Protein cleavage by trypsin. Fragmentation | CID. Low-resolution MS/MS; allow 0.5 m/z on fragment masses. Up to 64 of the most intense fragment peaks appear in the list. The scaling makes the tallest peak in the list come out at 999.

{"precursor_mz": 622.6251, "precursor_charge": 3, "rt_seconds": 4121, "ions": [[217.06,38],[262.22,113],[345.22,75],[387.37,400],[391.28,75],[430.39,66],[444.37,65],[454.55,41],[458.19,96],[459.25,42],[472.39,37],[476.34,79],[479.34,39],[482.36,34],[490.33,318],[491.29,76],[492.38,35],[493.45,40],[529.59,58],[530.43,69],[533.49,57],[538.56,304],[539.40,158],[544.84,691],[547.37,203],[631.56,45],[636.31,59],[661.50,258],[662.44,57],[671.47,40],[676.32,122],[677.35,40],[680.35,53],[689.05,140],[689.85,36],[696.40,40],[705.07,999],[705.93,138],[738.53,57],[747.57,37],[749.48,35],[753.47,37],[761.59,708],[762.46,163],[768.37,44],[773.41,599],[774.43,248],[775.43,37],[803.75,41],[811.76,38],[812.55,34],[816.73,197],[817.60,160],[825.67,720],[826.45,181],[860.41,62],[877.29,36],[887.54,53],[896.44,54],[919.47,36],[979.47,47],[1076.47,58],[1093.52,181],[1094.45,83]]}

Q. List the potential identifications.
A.
  SEQLSDRYNPADVESR [confident]

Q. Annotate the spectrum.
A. 217.06 b2; 262.22 y2; 345.22 b3; 387.37 y7 2+; 391.28 y3; 444.37 y8 2+; 458.19 b4; 490.33 y4; 491.29 y4 13C; 538.56 b9-H2O 2+; 547.37 b9 2+; 631.56 b11 2+; 661.50 y11 2+; 676.32 y6; 677.35 y6 13C; 689.05 b12 2+; 705.07 y12 2+; 738.53 b13 2+; 761.59 y13 2+; 773.41 y7; 774.43 y7 13C; 825.67 y14 2+; 887.54 y8; 979.47 b8; 1076.47 b9-NH3; 1093.52 b9; 1094.45 b9 13C

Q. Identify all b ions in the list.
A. b2, b3, b4, b8, b9, b11, b12 and b13.

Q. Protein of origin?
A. Valine--tRNA ligase (valS, Q6MQK8, Bdellovibrio bacteriovorus), residues 4 to 19.

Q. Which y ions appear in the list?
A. y2, y3, y4, y6, y7, y8, y11, y12, y13 and y14.